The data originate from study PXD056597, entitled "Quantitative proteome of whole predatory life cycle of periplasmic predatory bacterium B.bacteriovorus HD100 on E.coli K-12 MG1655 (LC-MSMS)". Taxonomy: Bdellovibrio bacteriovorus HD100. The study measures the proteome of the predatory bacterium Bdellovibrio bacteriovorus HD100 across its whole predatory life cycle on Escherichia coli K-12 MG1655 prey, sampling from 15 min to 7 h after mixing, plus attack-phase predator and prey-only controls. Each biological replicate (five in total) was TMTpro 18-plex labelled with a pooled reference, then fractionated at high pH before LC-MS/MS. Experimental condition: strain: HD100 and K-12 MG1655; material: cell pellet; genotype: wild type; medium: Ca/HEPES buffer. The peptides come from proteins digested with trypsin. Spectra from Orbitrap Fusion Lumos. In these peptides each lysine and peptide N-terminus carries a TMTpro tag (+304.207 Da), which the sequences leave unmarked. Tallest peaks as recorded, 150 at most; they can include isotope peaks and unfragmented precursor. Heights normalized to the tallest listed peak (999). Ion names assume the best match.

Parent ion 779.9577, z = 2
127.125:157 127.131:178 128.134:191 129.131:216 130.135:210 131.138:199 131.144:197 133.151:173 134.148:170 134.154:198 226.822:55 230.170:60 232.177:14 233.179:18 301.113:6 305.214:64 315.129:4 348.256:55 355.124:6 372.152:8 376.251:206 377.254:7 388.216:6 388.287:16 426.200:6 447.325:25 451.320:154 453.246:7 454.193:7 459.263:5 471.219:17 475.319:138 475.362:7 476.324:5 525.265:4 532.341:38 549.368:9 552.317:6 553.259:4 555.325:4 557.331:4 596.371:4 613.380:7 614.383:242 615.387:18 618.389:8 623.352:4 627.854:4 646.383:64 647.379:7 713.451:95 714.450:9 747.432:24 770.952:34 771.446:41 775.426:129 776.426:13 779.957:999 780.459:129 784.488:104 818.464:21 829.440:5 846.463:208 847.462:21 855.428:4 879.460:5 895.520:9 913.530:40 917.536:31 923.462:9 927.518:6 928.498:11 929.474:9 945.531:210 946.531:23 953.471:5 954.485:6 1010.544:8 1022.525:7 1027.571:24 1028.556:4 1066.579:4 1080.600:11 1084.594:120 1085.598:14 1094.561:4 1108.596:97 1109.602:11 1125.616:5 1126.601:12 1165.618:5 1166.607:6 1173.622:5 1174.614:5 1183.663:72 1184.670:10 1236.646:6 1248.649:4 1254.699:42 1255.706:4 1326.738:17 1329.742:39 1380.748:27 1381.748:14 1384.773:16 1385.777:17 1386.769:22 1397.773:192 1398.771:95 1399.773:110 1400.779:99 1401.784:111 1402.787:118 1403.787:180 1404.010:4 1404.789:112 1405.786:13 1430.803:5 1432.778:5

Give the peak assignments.
y1 = 451.320, y2 = 614.383, y3 = 713.451, y4 = 784.488, y5 = 913.530, y6 = 1027.571, y7 = 1084.594, y8 = 1183.663, b1 = 376.251, b2 = 475.319, b3 = 532.341, b4 = 646.383, b5 = 775.426, b6 = 846.463, b7 = 945.531, b8 = 1108.596, y2-H2O = 596.371, y5-H2O = 895.520, y6-NH3 = 1010.544, y7-H2O = 1066.579, b6-NH3 = 829.440, b7-H2O = 927.518, b7-NH3 = 928.498, a1 = 348.256, a2 = 447.325, a4 = 618.389, a5 = 747.432, a6 = 818.464, a7 = 917.536, a8 = 1080.600, precursor-H2O++ = 770.952, precursor-NH3++ = 771.446, precursor++ = 779.957, GNE internal = 301.113, NEA internal = 315.129, GNEA internal = 372.152, tag ion = 305.214, reporter ion = 127.125, reporter ion = 127.131, reporter ion = 128.134, reporter ion = 129.131, reporter ion = 130.135, reporter ion = 131.138, reporter ion = 131.144, reporter ion = 133.151, reporter ion = 134.148, reporter ion = 134.154, b1 M+1 = 377.254, b2 M+1 = 476.324, y2 M+1 = 615.387, y3 M+1 = 714.450, b5 M+1 = 776.426, precursor++ M+1 = 780.459, b6 M+1 = 847.462, b7 M+1 = 946.531, y7 M+1 = 1085.598, b8 M+1 = 1109.602, y8 M+1 = 1184.670

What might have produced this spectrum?
AVGNEAVYK (prob. 0.99)

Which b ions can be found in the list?
b1, b2, b3, b4, b5, b6, b7 and b8.

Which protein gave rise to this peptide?
Uncharacterized protein (Bd2229, Q6MKZ7), residues 112 to 120.

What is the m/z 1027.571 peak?
Peak at m/z 1027.571, assigned y6: the last 6 residues (NEAVYK), charge 1+.